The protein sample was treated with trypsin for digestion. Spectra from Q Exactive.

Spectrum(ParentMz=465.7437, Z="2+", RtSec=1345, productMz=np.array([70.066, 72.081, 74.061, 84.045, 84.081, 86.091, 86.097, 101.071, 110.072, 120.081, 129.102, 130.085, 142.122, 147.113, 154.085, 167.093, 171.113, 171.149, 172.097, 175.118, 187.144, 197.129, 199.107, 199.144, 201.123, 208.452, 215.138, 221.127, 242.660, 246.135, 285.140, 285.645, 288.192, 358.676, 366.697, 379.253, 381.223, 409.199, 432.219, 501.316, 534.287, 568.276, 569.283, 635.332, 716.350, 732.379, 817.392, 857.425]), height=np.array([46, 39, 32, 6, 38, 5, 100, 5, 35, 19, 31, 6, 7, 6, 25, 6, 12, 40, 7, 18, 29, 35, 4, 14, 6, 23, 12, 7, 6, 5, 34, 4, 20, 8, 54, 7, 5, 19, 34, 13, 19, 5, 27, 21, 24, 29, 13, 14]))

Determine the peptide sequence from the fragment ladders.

Precursor record: m/z 465.7437 | charge 2+ | neutral mass 929.473 Da.

Reading the y ions from the C-terminus, with water plus a proton (19.018) as the start:
y1 147.113: +128.095 = K
y 432.219: +285.106 = a gap that this step does not resolve
y 569.283: +137.064 = H
y 716.350: +147.067 = F
y 817.392: +101.042 = T
Intact peptide (MH+) less the final y ion: 113.09 = L/I

What the steps support is LTFH[285.106]K; they leave the rest open. Any L could be I.

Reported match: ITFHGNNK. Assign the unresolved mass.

285.106 Da is GNN, whose residues add up to 285.107.
Peptide mass: 929.472 Da (calculated).

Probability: 0.99
Ion assignments: 74.061 imm T; 84.081 imm K-NH3; 86.097 imm L/I; 110.072 imm H; 120.081 imm F; 129.102 y1-H2O; 130.085 y1-NH3; 147.113 y1; 187.144 a2; 197.129 b2-H2O; 215.138 b2; 285.140 y5++; 358.676 y6++; 409.199 y7++; 432.219 y4; 569.283 y5; 716.350 y6; 817.392 y7